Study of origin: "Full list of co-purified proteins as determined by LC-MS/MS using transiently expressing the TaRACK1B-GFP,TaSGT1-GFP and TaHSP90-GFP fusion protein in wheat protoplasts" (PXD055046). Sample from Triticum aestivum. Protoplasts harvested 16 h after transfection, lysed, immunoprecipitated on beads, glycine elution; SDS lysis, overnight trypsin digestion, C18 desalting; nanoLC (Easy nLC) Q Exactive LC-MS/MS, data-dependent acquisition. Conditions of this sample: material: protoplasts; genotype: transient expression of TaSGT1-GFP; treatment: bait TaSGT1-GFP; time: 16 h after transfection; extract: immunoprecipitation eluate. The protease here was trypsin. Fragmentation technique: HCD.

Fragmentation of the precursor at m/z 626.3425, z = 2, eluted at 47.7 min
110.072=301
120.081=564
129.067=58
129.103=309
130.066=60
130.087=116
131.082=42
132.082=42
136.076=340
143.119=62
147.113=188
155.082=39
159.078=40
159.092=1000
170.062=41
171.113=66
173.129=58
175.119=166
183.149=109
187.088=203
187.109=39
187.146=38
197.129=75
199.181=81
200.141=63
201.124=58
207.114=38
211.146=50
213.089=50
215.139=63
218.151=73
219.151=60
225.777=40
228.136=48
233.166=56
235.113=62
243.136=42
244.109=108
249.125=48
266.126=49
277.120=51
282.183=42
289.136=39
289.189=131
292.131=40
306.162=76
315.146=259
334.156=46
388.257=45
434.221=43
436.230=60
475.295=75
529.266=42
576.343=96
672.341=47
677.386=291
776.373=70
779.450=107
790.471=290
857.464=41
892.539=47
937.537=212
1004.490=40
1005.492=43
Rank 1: AGWFLTTSVAAK (high)
Mods: none
Monoisotopic mass: 1250.6659 Da
Error: +3.6 ppm
Cleavages seen: 10 of 11
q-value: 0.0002
Observed mass: 1250.670 Da
Identified fragments: 147.113: y1, 218.151: y2, 289.189: y3, 388.257: y4, 475.295: y5, 576.343: y6, 677.386: y7, 790.471: y8, 937.537: y9, 129.067: b2, 315.146: b3, 129.103: y1-H2O, 130.087: y1-NH3, 200.141: y2-H2O, 201.124: y2-NH3, 143.119: int VA-CO, 171.113: int VA, 187.109: int SV, 187.146: int LT-CO, 197.129: int LT-H2O, 215.139: int LT, 244.109: int GW, 306.162: int WF-CO, 334.156: int WF, 120.081: imm(F), 159.092: imm(W)